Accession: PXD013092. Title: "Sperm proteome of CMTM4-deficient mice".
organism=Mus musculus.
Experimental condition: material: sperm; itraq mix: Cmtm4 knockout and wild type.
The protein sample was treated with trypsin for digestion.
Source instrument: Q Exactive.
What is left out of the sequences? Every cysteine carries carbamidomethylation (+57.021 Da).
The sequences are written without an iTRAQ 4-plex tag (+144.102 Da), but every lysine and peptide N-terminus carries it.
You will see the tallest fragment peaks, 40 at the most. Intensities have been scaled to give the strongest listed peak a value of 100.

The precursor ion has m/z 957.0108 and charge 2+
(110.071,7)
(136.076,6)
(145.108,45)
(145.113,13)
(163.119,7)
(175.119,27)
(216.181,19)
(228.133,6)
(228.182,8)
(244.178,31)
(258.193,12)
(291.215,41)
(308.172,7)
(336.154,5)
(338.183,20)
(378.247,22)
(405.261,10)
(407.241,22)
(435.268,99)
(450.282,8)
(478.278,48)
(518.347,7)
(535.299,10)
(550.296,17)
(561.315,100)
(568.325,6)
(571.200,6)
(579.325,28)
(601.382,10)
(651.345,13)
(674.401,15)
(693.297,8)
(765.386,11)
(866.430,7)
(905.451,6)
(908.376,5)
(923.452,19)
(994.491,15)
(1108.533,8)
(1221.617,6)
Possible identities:
- VYATILNAGTNTDGSK	almost certain, 99%
Modified residues: only the fixed ones; Calculated mass: 1912.0145 Da; Intensity explained: 79%; Bond coverage: 15 of 15; Organism: Mus musculus; Observed mass: 1912.007 Da
Marked peaks:
- 136.076: Imm-Y
- 145.108: cleaved tag
- 216.181: a1
- 228.133: LN internal
- 244.178: b1
- 291.215: y1
- 336.154: YAT internal
- 378.247: y2
- 407.241: b2
- 435.268: y3
- 450.282: a3
- 478.278: b3
- 550.296: y4
- 561.315: b4-H2O
- 579.325: b4
- 651.345: y5
- 674.401: b5-H2O
- 765.386: y6
- 866.430: y7
- 905.451: y8-H2O
- 923.452: y8
- 994.491: y9
- 1108.533: y10
- 1221.617: y11